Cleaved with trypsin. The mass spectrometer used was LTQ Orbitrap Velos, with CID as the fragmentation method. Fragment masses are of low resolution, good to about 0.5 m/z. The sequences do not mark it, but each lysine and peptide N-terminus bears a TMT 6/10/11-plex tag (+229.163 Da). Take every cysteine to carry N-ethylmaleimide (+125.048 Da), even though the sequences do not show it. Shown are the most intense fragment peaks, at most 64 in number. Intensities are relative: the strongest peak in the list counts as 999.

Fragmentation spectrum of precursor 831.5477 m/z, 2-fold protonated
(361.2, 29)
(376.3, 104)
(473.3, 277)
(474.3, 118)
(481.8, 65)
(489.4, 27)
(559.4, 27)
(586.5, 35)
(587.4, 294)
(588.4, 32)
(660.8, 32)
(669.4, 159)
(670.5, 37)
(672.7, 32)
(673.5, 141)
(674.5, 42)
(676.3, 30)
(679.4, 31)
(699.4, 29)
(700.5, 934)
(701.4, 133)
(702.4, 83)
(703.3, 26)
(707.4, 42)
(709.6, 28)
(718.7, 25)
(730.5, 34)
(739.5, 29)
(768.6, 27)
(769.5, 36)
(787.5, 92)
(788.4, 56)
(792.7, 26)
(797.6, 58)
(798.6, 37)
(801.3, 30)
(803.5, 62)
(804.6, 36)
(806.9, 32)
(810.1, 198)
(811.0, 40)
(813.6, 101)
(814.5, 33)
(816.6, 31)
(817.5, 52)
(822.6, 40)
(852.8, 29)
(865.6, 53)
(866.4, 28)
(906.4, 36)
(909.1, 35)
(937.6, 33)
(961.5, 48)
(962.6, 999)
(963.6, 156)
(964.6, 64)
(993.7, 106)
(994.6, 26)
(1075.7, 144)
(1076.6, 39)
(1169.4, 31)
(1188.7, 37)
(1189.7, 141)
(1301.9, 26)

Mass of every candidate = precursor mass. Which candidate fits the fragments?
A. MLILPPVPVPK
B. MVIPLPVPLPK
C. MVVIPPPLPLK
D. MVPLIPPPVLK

Selected: A, MLILPPVPVPK.

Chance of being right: 0.99
Peak assignments: b1 at 361.2; y1 at 376.3; y2 at 473.3; b2 at 474.3; y7^2 at 481.8; a3 at 559.4; b3 at 587.4; b3 M+1 at 588.4; y4 at 669.4; y4 M+1 at 670.5; b4 at 700.5; b4 M+1 at 701.4; y5 at 768.6; a5 at 769.5; b5 at 797.6; b5 M+1 at 798.6; parent-H2O^2 at 822.6; y6 at 865.6; y7 at 962.6; y7 M+1 at 963.6; b7 at 993.7; b7 M+1 at 994.6; y8 at 1075.7; y8 M+1 at 1076.6; y9 at 1188.7; b9 at 1189.7; y10 at 1301.9